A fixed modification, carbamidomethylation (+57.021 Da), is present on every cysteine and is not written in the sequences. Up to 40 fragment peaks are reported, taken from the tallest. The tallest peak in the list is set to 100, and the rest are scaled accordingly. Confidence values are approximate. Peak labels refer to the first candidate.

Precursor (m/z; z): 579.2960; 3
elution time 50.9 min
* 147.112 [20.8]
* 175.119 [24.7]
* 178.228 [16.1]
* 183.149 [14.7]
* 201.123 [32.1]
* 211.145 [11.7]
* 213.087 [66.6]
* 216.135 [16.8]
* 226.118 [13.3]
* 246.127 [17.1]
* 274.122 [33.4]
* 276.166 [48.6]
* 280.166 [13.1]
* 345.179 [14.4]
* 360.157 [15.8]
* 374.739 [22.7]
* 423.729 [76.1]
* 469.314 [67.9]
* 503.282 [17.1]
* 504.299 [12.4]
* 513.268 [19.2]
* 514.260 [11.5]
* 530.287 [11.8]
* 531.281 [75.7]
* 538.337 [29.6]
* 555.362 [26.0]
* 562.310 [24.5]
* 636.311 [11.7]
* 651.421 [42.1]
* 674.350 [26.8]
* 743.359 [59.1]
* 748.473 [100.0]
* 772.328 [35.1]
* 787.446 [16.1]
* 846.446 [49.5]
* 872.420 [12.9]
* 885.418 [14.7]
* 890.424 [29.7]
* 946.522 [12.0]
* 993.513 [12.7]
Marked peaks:
147.112,y1
183.149,internal PL-CO
211.145,internal PL
213.087,internal PD
216.135,b2
345.179,b3
360.157,internal PDF
374.739,y7-H3PO4++
423.729,y7++
469.314,y4
503.282,a5
513.268,b5-H2O
514.260,b5-NH3
531.281,b5
538.337,y5-H3PO4
636.311,y5
651.421,y6-H3PO4
743.359,b7
748.473,y7-H3PO4
846.446,y7
872.420,b8-H2O
890.424,b8
993.513,y8
Proposed sequence: SKESVPDFPLS(+79.97)PPKK
Confidence in the match: very strong
Competing matches: none
Mods: phosphorylation on S11; Calculated mass: 1734.8594 Da; Precursor mass error: +3.9 ppm; Share of listed intensity explained: 68%; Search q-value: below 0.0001; Precursor neutral mass: 1734.866 Da; Stretches of unproven order: S1-K2, S4-V5, P6-D7, P9-L10, P12-K14

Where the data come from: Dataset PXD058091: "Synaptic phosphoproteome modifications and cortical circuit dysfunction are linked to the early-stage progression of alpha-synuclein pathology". Source species: Mus musculus. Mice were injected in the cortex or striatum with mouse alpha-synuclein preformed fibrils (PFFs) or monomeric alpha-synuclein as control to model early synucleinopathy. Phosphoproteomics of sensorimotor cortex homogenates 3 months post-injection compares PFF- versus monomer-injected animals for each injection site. Sample conditions: strain: C57; material: sensorimotor cortex homogenate; treatment: monomeric alpha-synuclein (control); time: 3 months post-injection; extract: phosphopeptide enrichment (PolyMAC). The enzyme used for digestion was trypsin. The instrument was Orbitrap Fusion Lumos, and the fragmentation method was HCD.